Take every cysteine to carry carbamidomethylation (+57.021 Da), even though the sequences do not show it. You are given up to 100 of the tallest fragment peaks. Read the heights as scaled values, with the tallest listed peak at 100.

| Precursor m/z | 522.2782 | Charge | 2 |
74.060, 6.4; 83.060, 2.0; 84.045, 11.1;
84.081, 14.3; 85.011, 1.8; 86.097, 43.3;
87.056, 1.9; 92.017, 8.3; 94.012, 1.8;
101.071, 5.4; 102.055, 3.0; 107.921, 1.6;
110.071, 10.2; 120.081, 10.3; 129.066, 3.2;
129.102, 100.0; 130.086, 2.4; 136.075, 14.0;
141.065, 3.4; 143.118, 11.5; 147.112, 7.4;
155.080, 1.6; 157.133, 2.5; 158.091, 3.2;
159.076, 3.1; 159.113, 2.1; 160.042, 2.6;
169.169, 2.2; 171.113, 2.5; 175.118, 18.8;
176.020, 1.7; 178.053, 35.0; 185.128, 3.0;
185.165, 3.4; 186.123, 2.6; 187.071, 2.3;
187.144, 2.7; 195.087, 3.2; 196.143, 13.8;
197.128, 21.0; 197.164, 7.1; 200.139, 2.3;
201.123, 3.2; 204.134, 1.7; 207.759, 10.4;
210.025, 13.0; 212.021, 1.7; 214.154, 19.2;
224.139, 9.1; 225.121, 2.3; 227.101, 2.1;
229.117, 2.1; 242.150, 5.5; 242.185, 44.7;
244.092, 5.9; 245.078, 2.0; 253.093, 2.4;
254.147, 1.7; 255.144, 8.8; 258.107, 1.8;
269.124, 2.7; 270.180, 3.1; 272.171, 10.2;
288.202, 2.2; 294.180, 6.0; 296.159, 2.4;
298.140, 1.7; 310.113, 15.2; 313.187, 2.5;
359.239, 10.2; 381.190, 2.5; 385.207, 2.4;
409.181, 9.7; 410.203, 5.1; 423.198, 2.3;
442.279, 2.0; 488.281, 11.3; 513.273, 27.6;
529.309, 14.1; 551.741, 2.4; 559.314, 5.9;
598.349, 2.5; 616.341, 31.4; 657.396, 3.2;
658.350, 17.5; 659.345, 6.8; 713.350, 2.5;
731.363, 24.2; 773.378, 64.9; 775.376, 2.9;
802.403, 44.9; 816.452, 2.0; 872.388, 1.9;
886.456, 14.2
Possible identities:
1. QLADGAEALR, high
PTMs: none | Molecular formula: C43H74N14O16 | Monoisotopic mass: 1042.5407 Da | Source protein: Excreted virulence factor EspC, type VII ESX diderm (RAM_03650, A0A9R0NRC0)
Peak labels: Imm-E-H2O 84.045, Imm-L/I 86.097, a1 101.071, Imm-E 102.055, y1-NH3 158.091, y1 175.118, a2 214.154, b2-H2O 224.139, b2-NH3 225.121, b2 242.150, ADG internal 244.092, GAE internal 258.107, y2 288.202, b3-NH3 296.159, b3 313.187, y3 359.239, AEAL internal 385.207, b4-H2O 410.203, y4 488.281, precursor-H2O^2 513.273, y5 559.314, y6 616.341, y7-H2O 713.350, y7 731.363, y8 802.403

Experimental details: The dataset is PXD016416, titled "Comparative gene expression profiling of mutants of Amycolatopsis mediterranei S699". Sampled organism(s): Amycolatopsis mediterranei S699. The sample: material: cells. The protein sample was treated with trypsin for digestion. Data acquired on Q Exactive.